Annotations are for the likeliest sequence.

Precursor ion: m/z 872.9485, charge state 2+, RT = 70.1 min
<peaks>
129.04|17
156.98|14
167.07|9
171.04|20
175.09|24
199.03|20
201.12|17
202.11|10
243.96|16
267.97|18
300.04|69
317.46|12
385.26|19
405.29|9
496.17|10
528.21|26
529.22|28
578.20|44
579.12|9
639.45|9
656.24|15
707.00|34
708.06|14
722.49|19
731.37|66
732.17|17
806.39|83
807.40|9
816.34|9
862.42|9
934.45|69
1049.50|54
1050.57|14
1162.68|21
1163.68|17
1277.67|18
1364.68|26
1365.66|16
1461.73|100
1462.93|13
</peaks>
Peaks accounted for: {"175.09": "y1 +R", "578.20": "y5", "806.39": "y7 +VE", "934.45": "y8 +K", "1049.50": "y9 +D", "1162.68": "y10 +L", "1277.67": "y11 +D", "639.45": "y11^2+", "1364.68": "y12 +S", "1461.73": "y13 +P", "731.37": "y13^2+", "816.34": "y15^2+ +GL", "171.04": "b2 +LG", "579.12": "y5 13C", "807.40": "y7 13C", "1050.57": "y9 13C", "1163.68": "y10 13C", "1365.66": "y12 13C", "1462.93": "y13 13C"}
Candidate peptides:
* LGLPSDLDKVEGSMQR - 0.99
Elemental formula: C73H125N21O26S; Calculated mass: 1743.8825 Da; Error: -0.0 ppm; Bonds covered: 11 of 15; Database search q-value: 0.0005; Source protein: Matrix metalloproteinase-9 (mmp9, Q7T317); Measured neutral mass: 1743.882 Da

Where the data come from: Source organism: Danio rerio. The enzyme used for digestion was trypsin. Fragment spectra were generated by HCD and measured on LTQ Orbitrap. Fragment masses are of low resolution, good to about 0.5 m/z.